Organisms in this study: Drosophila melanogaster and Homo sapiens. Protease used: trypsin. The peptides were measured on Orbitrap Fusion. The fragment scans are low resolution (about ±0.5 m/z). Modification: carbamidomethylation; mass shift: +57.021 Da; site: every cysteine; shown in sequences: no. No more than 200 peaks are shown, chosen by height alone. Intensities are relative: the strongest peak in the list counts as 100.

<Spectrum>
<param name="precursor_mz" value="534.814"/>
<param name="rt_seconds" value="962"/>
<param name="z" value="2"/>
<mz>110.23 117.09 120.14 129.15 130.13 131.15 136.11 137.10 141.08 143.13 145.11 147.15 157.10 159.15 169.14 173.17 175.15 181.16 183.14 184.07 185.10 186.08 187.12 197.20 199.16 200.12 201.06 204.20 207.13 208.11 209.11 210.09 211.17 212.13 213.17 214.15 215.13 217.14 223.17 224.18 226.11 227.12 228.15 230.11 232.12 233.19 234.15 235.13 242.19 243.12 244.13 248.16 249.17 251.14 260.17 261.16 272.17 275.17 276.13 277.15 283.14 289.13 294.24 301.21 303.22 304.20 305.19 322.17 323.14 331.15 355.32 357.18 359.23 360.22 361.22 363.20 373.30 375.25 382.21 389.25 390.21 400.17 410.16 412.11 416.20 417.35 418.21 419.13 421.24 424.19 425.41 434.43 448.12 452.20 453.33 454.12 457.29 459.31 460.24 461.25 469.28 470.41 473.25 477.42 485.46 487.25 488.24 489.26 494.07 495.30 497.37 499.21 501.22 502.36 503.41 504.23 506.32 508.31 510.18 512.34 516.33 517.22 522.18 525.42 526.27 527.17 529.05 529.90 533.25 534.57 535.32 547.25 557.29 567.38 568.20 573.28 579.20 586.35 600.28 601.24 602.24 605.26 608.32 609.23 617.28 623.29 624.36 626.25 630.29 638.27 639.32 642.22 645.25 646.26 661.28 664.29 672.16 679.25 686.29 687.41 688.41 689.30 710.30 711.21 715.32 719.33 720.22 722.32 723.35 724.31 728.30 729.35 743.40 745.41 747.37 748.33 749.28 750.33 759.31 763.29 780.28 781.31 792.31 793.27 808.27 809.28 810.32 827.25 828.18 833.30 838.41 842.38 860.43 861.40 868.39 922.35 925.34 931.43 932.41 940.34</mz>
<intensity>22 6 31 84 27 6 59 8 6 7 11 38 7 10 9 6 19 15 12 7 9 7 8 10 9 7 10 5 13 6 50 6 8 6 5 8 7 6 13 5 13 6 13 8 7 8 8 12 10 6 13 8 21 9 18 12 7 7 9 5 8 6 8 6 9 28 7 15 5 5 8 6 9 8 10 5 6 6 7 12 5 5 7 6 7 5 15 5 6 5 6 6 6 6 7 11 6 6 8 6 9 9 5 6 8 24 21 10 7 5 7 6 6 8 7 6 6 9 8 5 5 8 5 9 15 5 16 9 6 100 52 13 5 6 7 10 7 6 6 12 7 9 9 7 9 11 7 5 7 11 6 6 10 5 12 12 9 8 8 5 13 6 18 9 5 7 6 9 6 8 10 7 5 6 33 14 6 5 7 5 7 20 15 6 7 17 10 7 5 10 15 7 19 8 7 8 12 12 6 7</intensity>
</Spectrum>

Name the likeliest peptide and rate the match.
1. HALPAGYVLK | 99%

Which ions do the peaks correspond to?
| m/z | ion |
|---|---|
| 129.15 | y1-H2O |
| 136.11 | immonium Y |
| 147.15 | y1 |
| 181.16 | a2 |
| 209.11 | b2 |
| 242.19 | y2-H2O |
| 260.17 | y2 |
| 294.24 | a3 |
| 304.20 | b3-H2O |
| 322.17 | b3 |
| 359.23 | y3 |
| 547.25 | b6 |
| 710.30 | b7 |
| 711.21 | b7 isotope |
| 747.37 | y7 |
| 748.33 | y7 isotope |
| 860.43 | y8 |
| 861.40 | y8 isotope |
| 931.43 | y9 |
| 932.41 | y9 isotope |

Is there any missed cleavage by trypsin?
Zero missed sites.